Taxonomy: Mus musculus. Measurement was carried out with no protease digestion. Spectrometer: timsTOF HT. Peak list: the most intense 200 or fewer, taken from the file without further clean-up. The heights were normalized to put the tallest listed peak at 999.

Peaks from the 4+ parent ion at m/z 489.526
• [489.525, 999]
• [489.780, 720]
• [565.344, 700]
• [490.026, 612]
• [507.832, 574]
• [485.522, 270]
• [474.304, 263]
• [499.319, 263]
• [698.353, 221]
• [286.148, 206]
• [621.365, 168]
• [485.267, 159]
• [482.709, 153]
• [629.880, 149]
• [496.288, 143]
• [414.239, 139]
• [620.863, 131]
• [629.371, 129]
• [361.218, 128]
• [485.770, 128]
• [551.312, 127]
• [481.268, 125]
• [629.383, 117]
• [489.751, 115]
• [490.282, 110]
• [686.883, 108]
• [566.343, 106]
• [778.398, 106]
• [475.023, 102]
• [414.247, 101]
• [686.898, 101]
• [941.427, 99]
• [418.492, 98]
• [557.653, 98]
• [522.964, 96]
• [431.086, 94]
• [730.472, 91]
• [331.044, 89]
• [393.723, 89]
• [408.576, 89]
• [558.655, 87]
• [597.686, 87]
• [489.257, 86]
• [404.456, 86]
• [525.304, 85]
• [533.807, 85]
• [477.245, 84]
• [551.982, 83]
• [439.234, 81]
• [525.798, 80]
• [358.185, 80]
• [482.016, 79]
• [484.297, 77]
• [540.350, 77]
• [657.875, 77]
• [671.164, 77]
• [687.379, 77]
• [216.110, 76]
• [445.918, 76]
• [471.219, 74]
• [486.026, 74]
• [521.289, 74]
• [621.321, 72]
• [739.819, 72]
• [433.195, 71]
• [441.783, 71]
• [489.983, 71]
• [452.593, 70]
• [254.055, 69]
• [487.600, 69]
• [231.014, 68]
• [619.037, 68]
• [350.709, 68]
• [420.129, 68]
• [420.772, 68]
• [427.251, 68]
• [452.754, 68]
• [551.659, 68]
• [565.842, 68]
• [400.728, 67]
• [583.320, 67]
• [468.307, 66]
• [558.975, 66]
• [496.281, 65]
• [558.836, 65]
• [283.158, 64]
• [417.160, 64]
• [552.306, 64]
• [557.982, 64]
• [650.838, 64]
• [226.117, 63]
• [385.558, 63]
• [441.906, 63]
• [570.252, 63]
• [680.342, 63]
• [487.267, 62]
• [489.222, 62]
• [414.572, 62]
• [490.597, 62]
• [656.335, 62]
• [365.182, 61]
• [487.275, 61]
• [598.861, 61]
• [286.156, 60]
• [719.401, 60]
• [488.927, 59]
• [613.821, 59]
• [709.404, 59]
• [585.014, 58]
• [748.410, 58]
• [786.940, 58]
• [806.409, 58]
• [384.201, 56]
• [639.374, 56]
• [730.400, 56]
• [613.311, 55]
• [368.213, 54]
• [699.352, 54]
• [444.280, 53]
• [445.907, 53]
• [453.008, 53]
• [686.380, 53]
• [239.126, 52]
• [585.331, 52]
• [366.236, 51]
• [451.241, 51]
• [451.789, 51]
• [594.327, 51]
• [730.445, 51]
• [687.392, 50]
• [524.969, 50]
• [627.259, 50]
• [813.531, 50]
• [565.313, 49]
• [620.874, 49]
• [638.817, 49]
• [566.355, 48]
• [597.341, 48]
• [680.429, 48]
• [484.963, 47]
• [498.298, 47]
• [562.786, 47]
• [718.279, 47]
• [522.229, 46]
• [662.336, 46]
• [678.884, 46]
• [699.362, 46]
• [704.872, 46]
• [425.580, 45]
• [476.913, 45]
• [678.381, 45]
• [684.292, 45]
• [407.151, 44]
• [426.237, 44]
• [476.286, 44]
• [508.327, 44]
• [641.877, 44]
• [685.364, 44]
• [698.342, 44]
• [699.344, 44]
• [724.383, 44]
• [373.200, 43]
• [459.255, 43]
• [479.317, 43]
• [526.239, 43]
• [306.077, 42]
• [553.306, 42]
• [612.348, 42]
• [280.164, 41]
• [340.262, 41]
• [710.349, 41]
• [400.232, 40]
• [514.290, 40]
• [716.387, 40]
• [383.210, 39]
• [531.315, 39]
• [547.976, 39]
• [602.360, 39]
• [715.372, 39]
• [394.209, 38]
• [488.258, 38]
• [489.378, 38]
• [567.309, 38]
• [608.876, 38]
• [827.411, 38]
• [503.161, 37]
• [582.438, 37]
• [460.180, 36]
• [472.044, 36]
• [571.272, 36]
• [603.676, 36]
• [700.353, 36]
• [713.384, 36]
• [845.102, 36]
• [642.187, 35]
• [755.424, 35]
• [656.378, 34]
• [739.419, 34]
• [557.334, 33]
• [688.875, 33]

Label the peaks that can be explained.
361.22: y3
474.30: y4
602.36: y5
730.45: y6
507.83: y8^2+
565.34: y9^2+
629.37: y10^2+
686.88: y11^2+
730.40: y12^2+
487.27: y12^3+
786.94: y13^2+
524.97: y13^3+
286.15: b2
383.21: b3
496.29: b4
583.32: b5
698.35: b6
941.43: b8
471.22: b8^2+
613.31: b10^2+
594.33: b15^3+
585.33: y5-NH3
499.32: y8-NH3^2+
620.86: y10-NH3^2+
678.38: y11-NH3^2+
565.31: b5-H2O
283.16: b5-H2O^2+
680.34: b6-H2O
485.27: p-NH3^4+
489.53: p^4+
400.23: int(DKR)
487.60: y12^3+ isotope
489.78: p^4+ isotope
525.30: y13^3+ isotope
565.84: y9^2+ isotope
621.37: y10-NH3^2+ isotope
678.88: y11-NH3^2+ isotope
687.38: y11^2+ isotope
699.35: b6 isotope
699.36: b6 isotope
700.35: b6 2nd isotope

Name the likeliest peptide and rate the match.
[Acetyl]-SRPLSDQDKRKQISVR - very strong, 99%

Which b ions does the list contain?
b2, b3, b4, b5, b6, b8, b10 and b15.

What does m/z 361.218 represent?
The peak at m/z 361.218 belongs to y3, i.e. the last 3 residues (SVR), charge 1+.